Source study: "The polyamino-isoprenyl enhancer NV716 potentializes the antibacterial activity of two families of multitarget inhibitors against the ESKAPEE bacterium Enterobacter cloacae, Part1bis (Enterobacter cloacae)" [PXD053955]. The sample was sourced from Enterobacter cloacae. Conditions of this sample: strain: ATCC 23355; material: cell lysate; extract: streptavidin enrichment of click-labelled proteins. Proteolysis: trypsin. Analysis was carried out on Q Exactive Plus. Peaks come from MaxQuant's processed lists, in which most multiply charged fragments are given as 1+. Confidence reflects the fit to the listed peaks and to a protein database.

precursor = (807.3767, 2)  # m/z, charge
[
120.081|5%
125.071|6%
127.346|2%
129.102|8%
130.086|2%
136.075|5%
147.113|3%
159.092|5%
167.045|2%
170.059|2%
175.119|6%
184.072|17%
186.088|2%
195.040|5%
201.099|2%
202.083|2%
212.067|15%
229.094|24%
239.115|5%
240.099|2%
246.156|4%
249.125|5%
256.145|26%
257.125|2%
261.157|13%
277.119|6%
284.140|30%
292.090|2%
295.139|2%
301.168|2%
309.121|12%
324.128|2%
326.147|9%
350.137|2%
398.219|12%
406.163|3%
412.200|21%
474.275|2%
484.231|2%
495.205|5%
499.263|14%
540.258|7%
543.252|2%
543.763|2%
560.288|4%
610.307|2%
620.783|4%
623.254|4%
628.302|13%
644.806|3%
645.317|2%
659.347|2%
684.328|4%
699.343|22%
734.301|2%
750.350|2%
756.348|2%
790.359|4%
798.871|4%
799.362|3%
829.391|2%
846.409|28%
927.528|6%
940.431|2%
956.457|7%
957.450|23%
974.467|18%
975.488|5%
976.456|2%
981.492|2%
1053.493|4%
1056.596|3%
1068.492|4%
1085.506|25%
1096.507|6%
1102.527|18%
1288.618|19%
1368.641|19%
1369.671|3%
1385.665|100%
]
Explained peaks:
- y1 +K, 147.113
- y2 +N, 261.157
- y3 +H, 398.219
- y4 +T, 499.263
- y5 +E, 628.302
- y6 +A, 699.343
- y7 +F, 846.409
- y8 +Q, 974.467
- y9 +Q, 1102.527
- y10 +W, 1288.618
- y10^2+, 644.806
- y11 +P, 1385.665
- y12^2+ +N, 750.350
- b2 +NN, 229.094
- b3 +P, 326.147
- y1-18, 129.102
- y1-17, 130.086
- y7-17, 829.391
- y8-18, 956.457
- y8-17, 957.450
- y9-17, 1085.506
- y9-17^2+, 543.252
- y11-17, 1368.641
- y11-18^2+, 684.328
- b2-17, 212.067
- b3-17, 309.121
- b4-17, 495.205
- b5-17, 623.254
- a2, 201.099
- precursor-17^2+, 798.871
- internal TH, 239.115
- internal PW-28, 256.145
- internal QQ, 257.125
- internal PW, 284.140
- internal PWQ, 412.200
- internal PWQQ, 540.258
- imm F, 120.081
- imm W, 159.092
Peptide: NNPWQQFAETHNK
Assignment confidence: 0.99
Chemical formula: C71H100N22O22 | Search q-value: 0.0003 | Taxon: Enterobacter cloacae